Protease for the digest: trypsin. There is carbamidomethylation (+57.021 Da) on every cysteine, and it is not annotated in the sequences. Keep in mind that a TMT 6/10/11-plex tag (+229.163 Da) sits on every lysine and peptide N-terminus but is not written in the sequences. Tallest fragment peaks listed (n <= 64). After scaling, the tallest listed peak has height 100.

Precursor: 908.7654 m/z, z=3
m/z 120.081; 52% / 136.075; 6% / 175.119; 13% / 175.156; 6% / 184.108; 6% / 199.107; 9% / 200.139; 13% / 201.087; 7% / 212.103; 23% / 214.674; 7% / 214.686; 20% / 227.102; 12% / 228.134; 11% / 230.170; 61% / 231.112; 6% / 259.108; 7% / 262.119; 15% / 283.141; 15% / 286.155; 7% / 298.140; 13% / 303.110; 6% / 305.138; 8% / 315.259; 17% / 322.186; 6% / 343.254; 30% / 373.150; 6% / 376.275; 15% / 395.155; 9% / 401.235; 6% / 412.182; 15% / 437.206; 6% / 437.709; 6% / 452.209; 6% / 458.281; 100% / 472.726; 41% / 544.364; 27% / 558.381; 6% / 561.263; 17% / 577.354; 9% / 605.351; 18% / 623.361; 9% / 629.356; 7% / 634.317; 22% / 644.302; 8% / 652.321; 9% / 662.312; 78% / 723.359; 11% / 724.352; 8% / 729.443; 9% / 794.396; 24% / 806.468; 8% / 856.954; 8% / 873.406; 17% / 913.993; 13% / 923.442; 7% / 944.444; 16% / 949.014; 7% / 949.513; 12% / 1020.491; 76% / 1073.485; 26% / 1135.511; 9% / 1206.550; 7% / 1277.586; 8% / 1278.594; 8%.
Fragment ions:
y1 +R: 175.119
y2 +F: 322.186
y5 +ACV: 652.321
y6 +A: 723.359
y7 +A: 794.396
y8 +E: 923.442
y9 +P: 1020.491
y10 +D: 1135.511
y11 +A: 1206.550
y12 +A: 1277.586
b2 +GN: 401.235
b3 +C: 561.263
b4 +T: 662.312
b6 +PN: 873.406
b7 +A: 944.444
b8 +E: 1073.485
b4-H2O: 644.302
a4: 634.317
internal PNA: 283.141
internal PEA: 298.140
internal AAC: 303.110
internal PNAE: 412.182
F immonium: 120.081
cleaved tag: 230.170
y12+i: 1278.594
Match: GNCTPNAEFNIAADPEAAACVFR (confidence 99%)
Modified residues: only the fixed ones
Formula: C113[13C]4H179N32[15N]O38S2
Calculated monoisotopic mass: 2723.2635 Da
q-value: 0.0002
Precursor neutral mass: 2723.274 Da
Order not shown by the fragments: G1-N2, P5-N6, F9-I11, A19-V21